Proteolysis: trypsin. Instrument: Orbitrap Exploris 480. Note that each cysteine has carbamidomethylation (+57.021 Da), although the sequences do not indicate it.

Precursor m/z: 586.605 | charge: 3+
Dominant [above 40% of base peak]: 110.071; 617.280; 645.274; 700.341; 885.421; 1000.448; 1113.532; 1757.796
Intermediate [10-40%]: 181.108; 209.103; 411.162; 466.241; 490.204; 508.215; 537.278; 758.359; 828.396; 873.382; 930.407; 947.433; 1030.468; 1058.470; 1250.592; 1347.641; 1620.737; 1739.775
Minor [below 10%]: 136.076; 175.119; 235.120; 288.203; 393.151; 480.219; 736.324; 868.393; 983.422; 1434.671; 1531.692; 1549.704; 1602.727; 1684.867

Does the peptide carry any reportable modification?
No.

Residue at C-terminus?
The residue is arginine (R).

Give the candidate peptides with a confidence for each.
  HADSPHLDGQYASFGR | 0.99

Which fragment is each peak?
{"H immonium": 110.07, "Y immonium": 136.08, "y(1)": 175.12, "a(2)": 181.11, "b(2)": 209.10, "int(PH)": 235.12, "b(4)-H2O": 393.15, "b(4)": 411.16, "y(4)": 466.24, "a(5)": 480.22, "b(5)-H2O": 490.20, "b(5)": 508.22, "y(5)": 537.28, "y(11)-NH3²⁺": 617.28, "b(6)": 645.27, "y(6)": 700.34, "b(7)": 758.36, "y(7)": 828.40, "y(8)-NH3": 868.39, "b(8)": 873.38, "y(8)": 885.42, "b(9)": 930.41, "y(9)-NH3": 983.42, "y(9)": 1000.45, "a(10)": 1030.47, "b(10)": 1058.47, "y(10)": 1113.53, "y(11)": 1250.59, "y(12)": 1347.64, "y(13)": 1434.67, "y(14)-H2O": 1531.69, "y(14)": 1549.70, "y(15)-H2O": 1602.73, "y(15)": 1620.74, "precursor": 1757.80}

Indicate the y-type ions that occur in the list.
y1, y4, y5, y6, y7, y8, y9, y10, y11, y12, y13, y14 and y15.

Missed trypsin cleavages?
No, none.

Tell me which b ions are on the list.
b2, b4, b5, b6, b7, b8, b9 and b10.